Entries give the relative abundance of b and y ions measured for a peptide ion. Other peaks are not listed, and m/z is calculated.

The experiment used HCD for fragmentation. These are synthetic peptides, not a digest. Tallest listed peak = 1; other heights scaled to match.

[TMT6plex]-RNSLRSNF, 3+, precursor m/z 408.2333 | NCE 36
837.421 [0.323] (y7)
723.378 [0.355] (y6)
700.430 [0.226] (b4)
636.346 [0.194] (y5)
523.262 [0.161] (y4)
472.285 [0.581] (b6(2+))
386.271 [0.129] (b1)
350.719 [0.516] (b4(2+))
294.177 [0.613] (b3(2+))
250.661 [0.355] (b2(2+))
193.639 [0.516] (b1(2+))
166.086 [1.000] (y1)

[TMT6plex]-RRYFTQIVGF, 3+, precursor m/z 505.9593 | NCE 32
1194.694 [0.020] (b7)
1081.610 [0.020] (b6)
675.896 [0.440] (b9(2+))
647.385 [0.330] (b8(2+))
597.851 [0.730] (b7(2+))
541.309 [1.000] (b6(2+))
477.280 [0.030] (b5(2+))
322.176 [0.020] (y3)
223.108 [0.270] (y2)
166.086 [0.400] (y1)

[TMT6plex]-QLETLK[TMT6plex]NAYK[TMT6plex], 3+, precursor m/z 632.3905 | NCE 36
1537.935 [0.020] (y9)
1519.888 [0.020] (b9)
1424.851 [0.020] (y8)
1356.825 [0.020] (b8)
1295.809 [0.030] (y7)
1285.788 [0.010] (b7)
1194.761 [0.030] (y6)
1171.745 [0.030] (b6)
1081.677 [0.080] (y5)
814.487 [0.160] (b5)
769.471 [1.000] (y9(2+))
760.448 [0.270] (b9(2+))
724.419 [0.510] (y4)
712.929 [0.410] (y8(2+))
701.403 [0.240] (b4)
678.916 [0.360] (b8(2+))
648.408 [0.460] (y7(2+))
643.398 [0.410] (b7(2+))
610.376 [0.360] (y3)
600.355 [0.510] (b3)
597.884 [0.220] (y6(2+))
586.376 [0.490] (b6(2+))
541.342 [0.330] (y5(2+))
539.339 [0.450] (y2)
471.313 [0.320] (b2)
376.276 [0.600] (y1)
358.229 [0.990] (b1)

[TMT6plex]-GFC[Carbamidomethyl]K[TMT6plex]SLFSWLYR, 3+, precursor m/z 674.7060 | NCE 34
924.500 [0.333] (b11(2+))
842.968 [1.000] (b10(2+))
786.426 [0.667] (b9(2+))
693.386 [0.667] (b8(2+))
649.870 [0.333] (b7(2+))
576.336 [0.333] (b6(2+))
175.119 [0.667] (y1)

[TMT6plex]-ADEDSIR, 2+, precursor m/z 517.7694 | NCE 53
747.336 [0.070] (b5)
660.304 [0.640] (b4)
619.305 [0.110] (y5)
545.277 [0.200] (b3)
490.262 [0.070] (y4)
416.234 [0.540] (b2)
375.235 [0.490] (y3)
301.207 [0.150] (b1)
288.203 [0.100] (y2)
175.119 [1.000] (y1)

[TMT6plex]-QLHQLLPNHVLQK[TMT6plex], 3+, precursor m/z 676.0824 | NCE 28
1064.641 [0.273] (y7)
962.598 [0.545] (b6)
849.514 [0.182] (b5)
761.956 [0.182] (b11(2+))
736.430 [0.091] (b4)
716.487 [0.364] (y4)
705.414 [0.545] (b10(2+))
655.880 [0.727] (b9(2+))
617.418 [1.000] (y3)
608.372 [0.091] (b3)
589.366 [0.182] (y8(2+))
587.351 [0.182] (b8(2+))
532.824 [0.818] (y7(2+))
504.334 [0.273] (y2)
481.803 [0.455] (b6(2+))
427.276 [0.273] (y5(2+))
425.261 [0.727] (b5(2+))
376.276 [0.273] (y1)
368.719 [0.455] (b4(2+))

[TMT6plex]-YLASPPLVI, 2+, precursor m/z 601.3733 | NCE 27
1070.645 [0.075] (b8)
971.576 [1.000] (b7)
664.387 [0.731] (b4)
577.355 [0.129] (b3)
538.360 [0.204] (y5)
231.170 [0.323] (y2)
132.102 [0.032] (y1)

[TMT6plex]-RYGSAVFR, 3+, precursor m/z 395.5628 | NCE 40
863.494 [0.020] (b6)
799.410 [0.180] (y7)
764.425 [0.160] (b5)
693.388 [0.100] (b4)
636.346 [0.280] (y6)
579.325 [0.200] (y5)
549.335 [0.010] (b2)
492.293 [0.290] (y4)
432.250 [0.080] (b6(2+))
421.256 [0.400] (y3)
386.271 [0.070] (b1)
382.716 [0.260] (b5(2+))
347.198 [0.230] (b4(2+))
322.187 [0.540] (y2)
303.682 [0.040] (b3(2+))
193.639 [0.170] (b1(2+))
175.119 [1.000] (y1)

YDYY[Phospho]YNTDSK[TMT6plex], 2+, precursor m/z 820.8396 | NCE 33
1362.582 [0.030] (y8)
1199.518 [0.220] (y7)
956.489 [0.870] (y6)
848.254 [0.040] (b5)
793.425 [0.950] (y5)
685.191 [0.520] (b4)
679.382 [0.680] (y4)
578.335 [0.620] (y3)
463.308 [1.000] (y2)
442.161 [0.480] (b3)
376.276 [0.580] (y1)
279.098 [0.670] (b2)